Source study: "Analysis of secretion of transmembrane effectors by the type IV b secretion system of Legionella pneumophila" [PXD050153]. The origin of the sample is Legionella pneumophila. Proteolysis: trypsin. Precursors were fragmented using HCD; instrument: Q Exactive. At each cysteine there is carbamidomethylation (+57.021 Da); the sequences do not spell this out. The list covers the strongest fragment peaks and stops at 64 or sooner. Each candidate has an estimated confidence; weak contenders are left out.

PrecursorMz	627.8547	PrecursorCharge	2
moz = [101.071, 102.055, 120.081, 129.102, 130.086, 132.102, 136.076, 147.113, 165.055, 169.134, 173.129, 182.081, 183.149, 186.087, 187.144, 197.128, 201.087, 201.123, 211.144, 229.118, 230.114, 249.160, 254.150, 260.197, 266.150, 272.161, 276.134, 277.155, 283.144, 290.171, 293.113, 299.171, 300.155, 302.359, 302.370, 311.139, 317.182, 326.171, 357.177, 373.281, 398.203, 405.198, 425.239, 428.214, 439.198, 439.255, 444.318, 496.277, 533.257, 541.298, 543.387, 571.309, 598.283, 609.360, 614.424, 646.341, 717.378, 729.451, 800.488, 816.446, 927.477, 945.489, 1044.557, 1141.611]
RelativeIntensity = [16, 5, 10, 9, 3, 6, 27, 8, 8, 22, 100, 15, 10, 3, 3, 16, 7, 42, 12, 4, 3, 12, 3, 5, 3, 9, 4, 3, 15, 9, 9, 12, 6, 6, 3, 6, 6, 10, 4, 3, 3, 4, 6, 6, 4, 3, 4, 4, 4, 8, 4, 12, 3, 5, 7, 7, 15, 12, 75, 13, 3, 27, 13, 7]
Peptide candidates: {"IPVEVALQDE[Methyl]K": 0.90}
Mass error: +6.5 ppm | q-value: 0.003 | Measured neutral mass: 1253.695 Da
Labelled peaks: 101.07 is Imm-Q; 102.06 is Imm-E; 129.10 is y(1)-H2O; 130.09 is y(1)-NH3; 147.11 is y(1); 183.15 is a(2); 211.14 is b(2); 272.16 is y(2)-H2O; 290.17 is y(2); 300.16 is int(EVA); 326.17 is int(PVE); 357.18 is int(LQD); 405.20 is y(3); 425.24 is int(PVEV); 428.21 is int(ALQD); 439.26 is b(4); 496.28 is int(PVEVA); 533.26 is y(4); 571.31 is y(10)^2; 609.36 is b(6); 646.34 is y(5); 717.38 is y(6); 816.45 is y(7); 927.48 is y(8)-H2O; 945.49 is y(8); 1044.56 is y(9); 1141.61 is y(10)